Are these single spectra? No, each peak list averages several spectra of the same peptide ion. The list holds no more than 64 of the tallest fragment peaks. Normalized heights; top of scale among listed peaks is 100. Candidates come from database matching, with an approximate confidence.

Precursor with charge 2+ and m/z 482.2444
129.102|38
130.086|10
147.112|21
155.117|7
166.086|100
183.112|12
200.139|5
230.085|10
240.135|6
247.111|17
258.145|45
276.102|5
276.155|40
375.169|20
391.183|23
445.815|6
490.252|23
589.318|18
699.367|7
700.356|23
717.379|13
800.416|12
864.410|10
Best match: VM[Oxidation]QVVDEK, 99%
Mods: oxidation on M2; Chemical formula: C40H70N10O15S; Theoretical neutral mass: 962.4743 Da; Bonds covered: 7 of 7; Residues the ladder does not order: none
Interpreted peaks:
129.10	y1-H2O
130.09	y1-NH3
147.11	y1
183.11	b2-CH4SO
247.11	b2
258.15	y2-H2O
276.10	internal M[Oxidation]Q
276.16	y2
375.17	b3
391.18	y3
490.25	y4
589.32	y5
699.37	y6-H2O
700.36	y6-NH3
717.38	y6
800.42	y7-CH4SO
864.41	y7

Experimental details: Species sampled: Homo sapiens. Ion dissociation was performed by HCD.